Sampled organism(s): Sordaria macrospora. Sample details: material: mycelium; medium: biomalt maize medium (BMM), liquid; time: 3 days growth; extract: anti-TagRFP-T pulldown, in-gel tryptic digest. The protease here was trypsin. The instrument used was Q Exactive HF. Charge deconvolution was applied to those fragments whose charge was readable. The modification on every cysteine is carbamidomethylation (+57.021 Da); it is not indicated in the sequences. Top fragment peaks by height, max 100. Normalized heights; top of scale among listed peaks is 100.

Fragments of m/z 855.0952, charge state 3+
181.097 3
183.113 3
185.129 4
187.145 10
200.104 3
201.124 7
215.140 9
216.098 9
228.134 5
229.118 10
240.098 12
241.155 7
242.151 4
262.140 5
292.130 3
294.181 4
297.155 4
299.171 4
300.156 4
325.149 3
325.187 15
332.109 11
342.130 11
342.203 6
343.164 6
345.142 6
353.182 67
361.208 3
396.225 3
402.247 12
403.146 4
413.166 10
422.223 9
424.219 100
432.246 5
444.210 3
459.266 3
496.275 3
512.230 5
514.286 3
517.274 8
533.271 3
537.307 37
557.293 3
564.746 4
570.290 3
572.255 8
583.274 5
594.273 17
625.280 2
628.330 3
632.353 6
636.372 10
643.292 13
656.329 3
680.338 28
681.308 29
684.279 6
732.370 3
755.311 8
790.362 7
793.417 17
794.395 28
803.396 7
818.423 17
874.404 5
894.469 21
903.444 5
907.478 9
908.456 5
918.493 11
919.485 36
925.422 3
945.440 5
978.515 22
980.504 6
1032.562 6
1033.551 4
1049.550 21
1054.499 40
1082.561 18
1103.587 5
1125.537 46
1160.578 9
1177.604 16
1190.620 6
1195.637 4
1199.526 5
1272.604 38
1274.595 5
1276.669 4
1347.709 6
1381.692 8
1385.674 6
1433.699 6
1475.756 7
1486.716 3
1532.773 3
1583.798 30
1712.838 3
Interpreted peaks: 185.13 -> IA internal, 187.15 -> TL-CO internal, 215.14 -> TL internal, 216.10 -> SQ internal, 228.13 -> NI internal, 240.10 -> b2, 242.15 -> QI internal, 325.19 -> a3, 343.16 -> DNI internal, 345.14 -> SQE internal, 353.18 -> b3, 396.23 -> a4, 402.25 -> y3, 424.22 -> b4, 444.21 -> VSQE internal, 517.27 -> y4, 537.31 -> b5, 636.37 -> b6, 680.34 -> y5, 793.42 -> y6, 894.47 -> y7, 980.50 -> b9, 1054.50 -> y8, 1125.54 -> y9, 1272.60 -> y10, 1385.67 -> y11, 1583.80 -> y13, 1712.84 -> y14
Hits: {"(pyro)-QQIALVSQEPTLFACTIYDNIR": 0.90}
PTMs: cyclisation to pyroglutamate on the N-terminus
Theoretical neutral mass: 2562.2788 Da
Precursor error: -5.9 ppm
Intensity explained: 51%
Protein: Leptomycin B resistance protein pmd1 (SMACR_02009, A0A8S8ZYI5)
Stretches of unproven order: Q1-Q2, S7-Q8, P10-T11, N20-R22